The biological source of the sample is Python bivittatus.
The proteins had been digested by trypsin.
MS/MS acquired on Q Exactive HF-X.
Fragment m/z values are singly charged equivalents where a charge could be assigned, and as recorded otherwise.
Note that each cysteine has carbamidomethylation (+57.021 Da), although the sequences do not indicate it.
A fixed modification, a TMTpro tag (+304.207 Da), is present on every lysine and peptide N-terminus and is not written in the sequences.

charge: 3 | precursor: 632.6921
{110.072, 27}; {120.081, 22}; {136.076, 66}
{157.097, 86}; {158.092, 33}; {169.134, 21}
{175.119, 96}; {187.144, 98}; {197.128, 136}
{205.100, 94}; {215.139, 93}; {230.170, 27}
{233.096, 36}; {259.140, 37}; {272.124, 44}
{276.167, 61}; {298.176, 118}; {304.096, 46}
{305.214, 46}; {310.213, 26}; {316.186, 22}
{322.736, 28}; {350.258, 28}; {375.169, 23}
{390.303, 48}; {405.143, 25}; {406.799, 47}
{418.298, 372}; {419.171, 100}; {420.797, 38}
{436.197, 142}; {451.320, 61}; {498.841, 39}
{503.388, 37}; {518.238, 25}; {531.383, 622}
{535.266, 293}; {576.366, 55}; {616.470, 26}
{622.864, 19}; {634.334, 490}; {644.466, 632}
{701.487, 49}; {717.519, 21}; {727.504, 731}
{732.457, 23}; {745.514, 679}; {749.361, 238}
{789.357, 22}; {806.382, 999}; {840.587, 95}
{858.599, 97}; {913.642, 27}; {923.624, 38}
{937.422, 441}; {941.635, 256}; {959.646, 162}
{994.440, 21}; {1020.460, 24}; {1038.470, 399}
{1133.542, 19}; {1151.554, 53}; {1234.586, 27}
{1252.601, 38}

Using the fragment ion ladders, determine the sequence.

The precursor, m/z 632.6921 with charge state 3+, has neutral mass 1895.054 Da.

From the C-terminus, the y series, with water plus one proton (19.018) as its origin:
y1 175.119: +156.101 = R
y2 276.167: +101.048 = T
y3 436.197: +160.030 = C(+57.02)
y4 535.266: +99.069 = V
y5 634.334: +99.068 = V
y6 749.361: +115.027 = D
y7 806.382: +57.021 = G
y8 937.422: +131.040 = M
y9 1038.470: +101.048 = T
y10 1151.554: +113.084 = L/I
y11 1252.601: +101.047 = T
Delta mass, final y ion to intact peptide (MH+): 643.46 = a gap, left open

We read the b series from the N-terminus, starting from a proton (1.007):
b1 418.298: +417.291 = L/I with the terminal +304.21
b2 531.383: +113.085 = L/I
b3 644.466: +113.083 = L/I
b4 745.514: +101.048 = T
b5 858.599: +113.085 = L/I
b6 959.646: +101.047 = T

Calculated mass 1895.054 Da; matched peptide LILTLTMGDVVCTR. Telling L from I takes more than these masses.

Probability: 99%
Assignments:
mz,ion
158.092,y1-NH3
175.119,y1
187.144,int(LT-CO)
197.128,int(LT-H2O)
205.100,int(TM-CO)
215.139,int(LT)
233.096,int(TM)
259.140,y2-NH3
272.124,int(GDV)
276.167,y2
298.176,int(TLT-H2O)
304.096,int(MGD)
305.214,tag ion
316.186,int(TLT)
390.303,a1
405.143,int(TMGD)
418.298,b1
419.171,y3-NH3
436.197,y3
503.388,a2
518.238,y4-NH3
531.383,b2
535.266,y4
616.470,a3
634.334,y5
644.466,b3
717.519,a4
727.504,b4-H2O
745.514,b4
749.361,y6
789.357,y7-NH3
806.382,y7
840.587,b5-H2O
858.599,b5
937.422,y8
941.635,b6-H2O
959.646,b6
1020.460,y9-H2O
1038.470,y9
1133.542,y10-H2O
1151.554,y10
1234.586,y11-H2O
1252.601,y11